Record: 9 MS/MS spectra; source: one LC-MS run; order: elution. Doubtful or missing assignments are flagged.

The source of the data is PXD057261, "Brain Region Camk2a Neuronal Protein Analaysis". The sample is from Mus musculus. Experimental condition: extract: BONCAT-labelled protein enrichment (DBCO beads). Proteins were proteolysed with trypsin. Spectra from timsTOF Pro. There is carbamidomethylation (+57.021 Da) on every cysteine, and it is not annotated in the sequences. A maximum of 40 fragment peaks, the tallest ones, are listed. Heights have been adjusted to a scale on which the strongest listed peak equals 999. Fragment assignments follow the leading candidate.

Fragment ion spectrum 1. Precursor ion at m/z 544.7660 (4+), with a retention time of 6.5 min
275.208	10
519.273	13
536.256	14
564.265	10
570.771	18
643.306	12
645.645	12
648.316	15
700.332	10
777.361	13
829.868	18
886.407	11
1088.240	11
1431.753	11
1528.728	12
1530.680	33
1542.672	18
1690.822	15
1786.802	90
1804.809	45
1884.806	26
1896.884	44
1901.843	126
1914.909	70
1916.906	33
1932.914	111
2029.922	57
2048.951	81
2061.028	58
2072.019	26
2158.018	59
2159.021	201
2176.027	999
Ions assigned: -
Ranking: unassigned

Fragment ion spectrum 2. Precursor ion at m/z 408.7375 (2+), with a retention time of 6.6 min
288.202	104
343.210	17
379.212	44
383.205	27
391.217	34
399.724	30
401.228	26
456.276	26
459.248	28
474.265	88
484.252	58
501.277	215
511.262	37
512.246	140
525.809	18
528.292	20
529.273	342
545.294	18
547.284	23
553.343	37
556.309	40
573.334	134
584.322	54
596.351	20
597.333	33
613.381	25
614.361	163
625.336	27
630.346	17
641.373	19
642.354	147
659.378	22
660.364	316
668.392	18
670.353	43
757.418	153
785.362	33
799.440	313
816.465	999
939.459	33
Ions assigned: 288.202: y2 | 343.210: b3 | 383.205: b4-NH3 | 474.265: y4 | 501.277: a5 | 511.262: b5-H2O | 512.246: b5-NH3 | 529.273: b5 | 556.309: y5-NH3 | 573.334: y5 | 614.361: a6 | 642.354: b6 | 660.364: y6 | 816.465: p
Ranking: {"RSVGELR": "probable, 90%"}
Formula: C33H61N13O11
Intensity explained: 70%
Taxon: Mus musculus

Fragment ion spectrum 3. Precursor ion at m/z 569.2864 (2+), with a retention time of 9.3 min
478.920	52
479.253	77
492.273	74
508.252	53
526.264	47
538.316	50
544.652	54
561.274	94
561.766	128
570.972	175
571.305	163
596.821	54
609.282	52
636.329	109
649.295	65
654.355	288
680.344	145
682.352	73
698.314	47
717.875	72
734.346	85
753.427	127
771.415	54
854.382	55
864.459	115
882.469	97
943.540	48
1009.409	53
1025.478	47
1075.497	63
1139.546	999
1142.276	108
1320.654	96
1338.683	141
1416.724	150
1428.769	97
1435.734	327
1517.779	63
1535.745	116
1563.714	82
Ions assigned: -
Ranking: not identified

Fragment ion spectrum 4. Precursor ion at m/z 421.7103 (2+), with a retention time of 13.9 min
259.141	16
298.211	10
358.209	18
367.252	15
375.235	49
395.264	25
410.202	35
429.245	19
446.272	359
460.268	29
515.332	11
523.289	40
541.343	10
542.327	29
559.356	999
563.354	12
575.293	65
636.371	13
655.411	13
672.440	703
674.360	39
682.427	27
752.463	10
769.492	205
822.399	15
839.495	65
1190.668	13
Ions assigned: -
Ranking: none found
Some peaks fit a peptide that may have been co-isolated: APIIAVTR [z=2] - 375.235: y3 | 395.264: b4 | 446.272: y4 | 559.356: y5 | 672.440: y6 | 769.492: y7

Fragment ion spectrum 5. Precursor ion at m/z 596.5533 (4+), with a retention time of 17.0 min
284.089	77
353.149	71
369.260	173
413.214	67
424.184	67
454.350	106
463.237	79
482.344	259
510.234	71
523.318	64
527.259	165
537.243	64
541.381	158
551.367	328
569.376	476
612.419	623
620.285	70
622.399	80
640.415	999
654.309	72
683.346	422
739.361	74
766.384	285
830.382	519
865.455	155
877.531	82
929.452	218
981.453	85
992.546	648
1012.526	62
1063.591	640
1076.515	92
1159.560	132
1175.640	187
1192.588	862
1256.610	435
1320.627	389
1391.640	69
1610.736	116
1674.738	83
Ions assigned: -
Ranking: not identified

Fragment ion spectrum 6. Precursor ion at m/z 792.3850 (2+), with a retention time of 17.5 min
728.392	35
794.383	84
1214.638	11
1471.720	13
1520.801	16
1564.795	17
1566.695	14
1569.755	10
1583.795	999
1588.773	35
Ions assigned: -
Ranking: none found

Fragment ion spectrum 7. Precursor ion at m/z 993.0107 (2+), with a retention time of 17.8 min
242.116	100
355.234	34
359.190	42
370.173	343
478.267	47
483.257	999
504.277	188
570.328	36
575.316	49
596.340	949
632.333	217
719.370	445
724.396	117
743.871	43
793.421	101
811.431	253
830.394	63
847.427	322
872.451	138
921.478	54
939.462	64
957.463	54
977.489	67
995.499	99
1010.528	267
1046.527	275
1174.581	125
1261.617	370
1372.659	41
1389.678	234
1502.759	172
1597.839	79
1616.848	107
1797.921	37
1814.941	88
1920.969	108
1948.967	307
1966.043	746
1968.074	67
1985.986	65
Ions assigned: -
Ranking: unknown

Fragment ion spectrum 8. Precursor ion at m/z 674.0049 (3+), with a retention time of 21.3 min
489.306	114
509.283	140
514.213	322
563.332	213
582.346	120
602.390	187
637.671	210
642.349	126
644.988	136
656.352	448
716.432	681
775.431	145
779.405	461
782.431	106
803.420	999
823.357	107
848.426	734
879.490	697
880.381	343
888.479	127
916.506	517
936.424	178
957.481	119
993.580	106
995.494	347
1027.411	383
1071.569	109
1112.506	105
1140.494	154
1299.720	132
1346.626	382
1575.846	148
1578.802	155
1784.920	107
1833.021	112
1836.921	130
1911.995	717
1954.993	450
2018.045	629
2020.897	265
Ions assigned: -
Ranking: no confident match
Some peaks fit a peptide that may have been co-isolated: YTERDASGM[Oxidation]LYNLASAIK [z=3] - 489.306: y5 | 602.390: y6 | 716.432: y7 | 823.357: b7 | 879.490: y8 | 880.381: b8 | 1027.411: b9 | 1140.494: b10

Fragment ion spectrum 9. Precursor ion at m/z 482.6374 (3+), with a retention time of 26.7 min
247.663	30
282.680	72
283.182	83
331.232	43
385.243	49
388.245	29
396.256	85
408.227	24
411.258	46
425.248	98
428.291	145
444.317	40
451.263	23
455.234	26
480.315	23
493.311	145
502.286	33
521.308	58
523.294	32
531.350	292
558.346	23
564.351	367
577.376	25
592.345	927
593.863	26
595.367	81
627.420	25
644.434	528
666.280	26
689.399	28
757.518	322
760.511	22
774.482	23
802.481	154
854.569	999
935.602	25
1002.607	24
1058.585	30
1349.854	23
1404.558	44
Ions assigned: -
Ranking: unknown